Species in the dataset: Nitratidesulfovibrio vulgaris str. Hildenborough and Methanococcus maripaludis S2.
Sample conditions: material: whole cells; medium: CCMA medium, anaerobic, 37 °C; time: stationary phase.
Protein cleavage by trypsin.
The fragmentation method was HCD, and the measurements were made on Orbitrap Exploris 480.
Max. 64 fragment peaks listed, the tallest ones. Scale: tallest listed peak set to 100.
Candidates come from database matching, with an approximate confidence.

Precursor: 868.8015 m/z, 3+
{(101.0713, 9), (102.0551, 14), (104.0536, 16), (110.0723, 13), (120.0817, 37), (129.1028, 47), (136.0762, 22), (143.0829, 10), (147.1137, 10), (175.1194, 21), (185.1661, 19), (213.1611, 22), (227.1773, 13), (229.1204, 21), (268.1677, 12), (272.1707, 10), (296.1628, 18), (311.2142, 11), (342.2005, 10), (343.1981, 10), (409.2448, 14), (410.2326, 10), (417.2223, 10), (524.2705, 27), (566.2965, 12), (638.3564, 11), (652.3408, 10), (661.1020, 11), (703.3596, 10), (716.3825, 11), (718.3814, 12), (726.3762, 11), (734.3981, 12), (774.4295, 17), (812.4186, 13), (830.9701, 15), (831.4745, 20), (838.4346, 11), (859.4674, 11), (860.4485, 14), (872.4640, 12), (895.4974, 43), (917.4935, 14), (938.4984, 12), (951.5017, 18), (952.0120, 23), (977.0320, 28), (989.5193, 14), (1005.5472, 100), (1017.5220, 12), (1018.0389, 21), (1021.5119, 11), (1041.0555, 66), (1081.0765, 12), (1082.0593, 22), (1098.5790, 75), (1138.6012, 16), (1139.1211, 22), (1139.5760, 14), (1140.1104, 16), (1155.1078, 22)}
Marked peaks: y1 (175.1194); y14 2+ (774.4295); y15 2+ (830.9701); y16 2+ (895.4974); y17 2+ (977.0320); y18 2+ (1005.5472); y19 2+ (1041.0555); y20 2+ (1098.5790); y21 2+ (1155.1078); b3 (296.1628); b4 (409.2448); b5 (524.2705); b7 (652.3408); b16-NH3 2+ (872.4640); a3 (268.1677); int AA (143.0829); int LV-CO (185.1661); int LV (213.1611); int IL (227.1773); int LD (229.1204); int ILD (342.2005); Q immonium (101.0713); E immonium (102.0551); F immonium (120.0817); Y immonium (136.0762); y15 2+ isotope (831.4745)
Peptide call: (pyro)-QAILDAGYELISVFTRDELVAAAR - 90%
Elemental formula: C117H186N30O37; Calculated mass: 2603.3595 Da; Precursor mass error: +8.9 ppm; Share of listed intensity explained: 57%